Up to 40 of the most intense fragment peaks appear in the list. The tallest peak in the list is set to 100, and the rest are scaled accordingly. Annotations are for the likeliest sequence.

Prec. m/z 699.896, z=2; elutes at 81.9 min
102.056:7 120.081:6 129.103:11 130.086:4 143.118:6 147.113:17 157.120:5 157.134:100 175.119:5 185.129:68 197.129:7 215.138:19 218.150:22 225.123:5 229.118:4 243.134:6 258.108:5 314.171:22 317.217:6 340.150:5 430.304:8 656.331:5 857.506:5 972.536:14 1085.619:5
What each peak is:
147.113,y(1)
218.150,y(2)
317.217,y(3)
430.304,y(4)
857.506,y(8)
972.536,y(9)
1085.619,y(10)
185.129,b(2)
314.171,b(3)
129.103,y(1)-H2O
130.086,y(1)-NH3
157.134,a(2)
215.138,internal-LE-CO
225.123,internal-LE-H2O
229.118,internal-ID
243.134,internal-LE
258.108,internal-QE
102.056,immonium E
Best match: ALEIDAQEVLVAK
How sure: 99%
Mods: none; Elemental formula: C62H107N15O21; Explained intensity: 89%; Backbone bonds with an ion: 8 of 12; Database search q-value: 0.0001; Observed mass: 1397.777 Da; Order not shown by the fragments: A1-L2, A6-V9

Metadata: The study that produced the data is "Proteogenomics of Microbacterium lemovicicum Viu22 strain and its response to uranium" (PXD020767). Organism: Microbacterium sp. LEw-1055. Sample conditions: strain: Viu22. Enzymatic digestion was performed using trypsin. The experiment used Q Exactive HF as its mass spectrometer.